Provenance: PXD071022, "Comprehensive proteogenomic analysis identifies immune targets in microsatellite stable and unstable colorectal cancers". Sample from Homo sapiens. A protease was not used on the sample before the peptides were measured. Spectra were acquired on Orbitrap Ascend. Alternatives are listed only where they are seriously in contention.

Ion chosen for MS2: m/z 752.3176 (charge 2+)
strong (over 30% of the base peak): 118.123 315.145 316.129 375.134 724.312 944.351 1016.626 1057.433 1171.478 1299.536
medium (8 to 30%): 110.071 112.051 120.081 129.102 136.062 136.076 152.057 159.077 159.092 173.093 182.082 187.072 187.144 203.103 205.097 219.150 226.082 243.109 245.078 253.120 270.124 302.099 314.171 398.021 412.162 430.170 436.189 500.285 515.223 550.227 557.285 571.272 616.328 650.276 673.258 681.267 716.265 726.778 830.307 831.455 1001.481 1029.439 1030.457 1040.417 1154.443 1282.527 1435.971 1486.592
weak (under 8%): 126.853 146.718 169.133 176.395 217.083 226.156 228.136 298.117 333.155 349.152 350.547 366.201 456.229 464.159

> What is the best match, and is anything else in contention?
GEDYNHNNINQW
Probability correct: 0.99

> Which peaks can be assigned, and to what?
205.097 [y_1]; 333.155 [y_2]; 187.072 [b_2]; 302.099 [b_3]; 716.265 [b_6]; 830.307 [b_7]; 944.351 [b_8]; 1057.433 [b_9]; 1171.478 [b_10]; 1299.536 [b_11]; 650.276 [b_11 2+]; 315.145 [y_2-H2O]; 316.129 [y_2-NH3]; 430.170 [y_3-NH3]; 1040.417 [b_9-NH3]; 1154.443 [b_10-NH3]; 159.077 [a_2]; 1029.439 [a_9]; 110.071 [immonium H]; 136.076 [immonium Y]; 159.092 [immonium W]

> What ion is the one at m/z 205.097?
m/z 205.097 corresponds to y_1, i.e. the last residue (W), charge 1+.